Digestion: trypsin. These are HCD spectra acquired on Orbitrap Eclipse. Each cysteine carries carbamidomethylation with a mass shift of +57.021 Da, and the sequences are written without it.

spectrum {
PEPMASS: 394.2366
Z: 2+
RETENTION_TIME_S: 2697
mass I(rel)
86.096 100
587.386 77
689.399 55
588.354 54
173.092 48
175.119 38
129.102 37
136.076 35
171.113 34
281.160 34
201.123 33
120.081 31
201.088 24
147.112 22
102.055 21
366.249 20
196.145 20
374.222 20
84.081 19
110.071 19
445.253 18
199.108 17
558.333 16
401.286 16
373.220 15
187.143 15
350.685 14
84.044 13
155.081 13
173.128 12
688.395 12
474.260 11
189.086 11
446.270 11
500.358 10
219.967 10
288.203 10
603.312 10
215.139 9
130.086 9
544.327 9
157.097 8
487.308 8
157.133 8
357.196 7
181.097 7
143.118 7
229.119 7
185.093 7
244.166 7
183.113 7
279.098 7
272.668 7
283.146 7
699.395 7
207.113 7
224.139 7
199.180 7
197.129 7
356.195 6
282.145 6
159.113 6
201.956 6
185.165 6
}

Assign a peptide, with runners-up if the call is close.
* AESVLLR	95%

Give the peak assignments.
imm E-H2O 84.044, imm L/I 86.096, imm E 102.055, a2 173.092, y1 175.119, b2 201.088, y2 288.203, y3 401.286, y4 500.358, y5 587.386, y6-NH3 699.395